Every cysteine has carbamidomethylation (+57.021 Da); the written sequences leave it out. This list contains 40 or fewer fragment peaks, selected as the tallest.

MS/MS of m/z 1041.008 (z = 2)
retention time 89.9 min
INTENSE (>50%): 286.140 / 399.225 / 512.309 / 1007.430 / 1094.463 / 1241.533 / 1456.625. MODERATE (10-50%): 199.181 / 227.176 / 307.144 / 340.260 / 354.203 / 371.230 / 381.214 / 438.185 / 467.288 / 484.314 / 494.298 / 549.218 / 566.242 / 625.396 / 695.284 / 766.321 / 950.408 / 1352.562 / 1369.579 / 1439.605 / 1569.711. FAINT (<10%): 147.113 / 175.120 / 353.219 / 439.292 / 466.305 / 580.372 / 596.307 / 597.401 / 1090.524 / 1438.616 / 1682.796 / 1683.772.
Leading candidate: LGDLLISQFSGPSAEQMCK (0.99)
Monoisotopic mass: 2079.9969 Da; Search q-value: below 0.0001; Source protein: Rho guanine nucleotide exchange factor 2 (ARHGEF2, Q92974); Location: 318-336; Species: Homo sapiens; Measured neutral mass: 2080.001 Da; Residues the ladder does not order: L1-D3, P12-S13
Ions assigned:
147.113  y1
199.181  int LL-CO
227.176  int LL
286.140  b3
307.144  y2
340.260  int LLI
371.230  a4
381.214  b4-H2O
399.225  b4
438.185  y3
484.314  a5
494.298  b5-H2O
512.309  b5
549.218  y4-NH3
566.242  y4
597.401  a6
625.396  b6
695.284  y5
766.321  y6
950.408  y8
1007.430  y9
1094.463  y10
1241.533  y11
1352.562  y12-NH3
1369.579  y12
1438.616  y13-H2O
1439.605  y13-NH3
1456.625  y13
1569.711  y14
1682.796  y15

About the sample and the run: Taxonomy: Homo sapiens. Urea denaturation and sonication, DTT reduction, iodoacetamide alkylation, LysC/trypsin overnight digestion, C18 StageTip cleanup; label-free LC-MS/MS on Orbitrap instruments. The sample: time: 7 h; method: label-free. Digestion: trypsin. Fragmented by HCD.